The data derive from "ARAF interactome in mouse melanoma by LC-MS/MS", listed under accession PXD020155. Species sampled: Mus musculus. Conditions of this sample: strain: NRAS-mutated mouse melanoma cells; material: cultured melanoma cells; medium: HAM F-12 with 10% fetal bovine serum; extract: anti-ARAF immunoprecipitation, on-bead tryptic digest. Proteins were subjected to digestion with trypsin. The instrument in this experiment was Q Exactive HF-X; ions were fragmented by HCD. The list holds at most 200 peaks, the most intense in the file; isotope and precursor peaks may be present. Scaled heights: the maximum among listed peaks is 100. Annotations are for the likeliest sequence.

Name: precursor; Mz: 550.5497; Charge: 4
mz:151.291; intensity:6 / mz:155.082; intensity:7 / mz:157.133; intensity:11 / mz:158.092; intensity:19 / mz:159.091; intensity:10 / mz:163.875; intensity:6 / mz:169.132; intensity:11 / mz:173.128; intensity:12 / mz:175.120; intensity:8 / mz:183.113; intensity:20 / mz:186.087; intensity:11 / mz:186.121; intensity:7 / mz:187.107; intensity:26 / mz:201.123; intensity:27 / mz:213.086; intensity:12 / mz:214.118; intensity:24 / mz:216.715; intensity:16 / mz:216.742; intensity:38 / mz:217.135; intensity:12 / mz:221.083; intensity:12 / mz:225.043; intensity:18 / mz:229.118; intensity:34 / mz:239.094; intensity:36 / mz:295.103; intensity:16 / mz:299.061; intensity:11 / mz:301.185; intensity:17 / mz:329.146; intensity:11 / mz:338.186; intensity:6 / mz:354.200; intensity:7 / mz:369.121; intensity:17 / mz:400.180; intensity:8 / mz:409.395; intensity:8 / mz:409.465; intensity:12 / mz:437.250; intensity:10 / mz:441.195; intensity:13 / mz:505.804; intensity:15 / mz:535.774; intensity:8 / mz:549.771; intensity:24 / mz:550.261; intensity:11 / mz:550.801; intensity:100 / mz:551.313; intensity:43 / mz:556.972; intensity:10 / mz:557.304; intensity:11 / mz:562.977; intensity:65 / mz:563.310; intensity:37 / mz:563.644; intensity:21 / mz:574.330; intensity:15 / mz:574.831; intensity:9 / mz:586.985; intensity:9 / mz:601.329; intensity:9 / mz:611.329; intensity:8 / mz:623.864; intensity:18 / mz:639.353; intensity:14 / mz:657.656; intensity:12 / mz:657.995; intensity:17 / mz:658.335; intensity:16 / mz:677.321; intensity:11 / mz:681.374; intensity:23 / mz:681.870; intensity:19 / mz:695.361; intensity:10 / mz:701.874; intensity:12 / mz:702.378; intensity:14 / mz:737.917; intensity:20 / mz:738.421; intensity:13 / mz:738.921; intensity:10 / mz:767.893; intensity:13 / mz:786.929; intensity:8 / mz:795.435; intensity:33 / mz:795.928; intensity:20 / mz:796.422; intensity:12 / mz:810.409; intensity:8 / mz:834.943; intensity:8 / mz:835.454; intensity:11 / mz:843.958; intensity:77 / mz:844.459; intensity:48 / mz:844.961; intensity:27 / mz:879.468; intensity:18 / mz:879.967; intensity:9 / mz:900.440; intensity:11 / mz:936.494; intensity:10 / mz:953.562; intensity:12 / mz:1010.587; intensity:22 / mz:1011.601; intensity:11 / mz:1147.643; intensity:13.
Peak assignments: 301.185 = y3 +GPK, 953.562 = y9, 1010.587 = y10 +G, 505.804 = y10^2, 1147.643 = y11 +H, 574.330 = y11^2, 623.864 = y12^2 +V, 681.374 = y13^2 +D, 737.917 = y14^2 +I, 795.435 = y15^2 +D, 843.958 = y16^2 +P, 562.977 = y16^3, 879.468 = y17^2 +A, 936.494 = y18^2 +N, 229.118 = b2 +LD, 786.929 = y15-NH3^2, 834.943 = y16-H2O^2, 835.454 = y16-NH3^2, 201.123 = a2, 155.082 = internal-GP, 158.092 = internal-NA-CO, 186.087 = internal-NA, 213.086 = internal-PD, 214.118 = internal-VN, 329.146 = internal-DVN, 400.180 = internal-DVNA, 441.195 = internal-PDID, 677.321 = internal-PDIDVH, 563.310 = y16^3 isotope, 563.644 = y16^3 2nd isotope, 574.831 = y11^2 isotope, 681.870 = y13^2 isotope, 738.421 = y14^2 isotope, 738.921 = y14^2 2nd isotope, 844.459 = y16^2 isotope, 844.961 = y16^2 2nd isotope, 879.967 = y17^2 isotope
Sequence: LDVNAPDIDVHGPEGKLKGPK, 99%
Modifications: none
Mass error: +0.1 ppm
Matched intensity: 51%
Cleavages seen: 12 of 20
From protein: AHNAK nucleoprotein (Ahnak, E9Q616)
Taxon: Mus musculus
Measured neutral mass: 2198.170 Da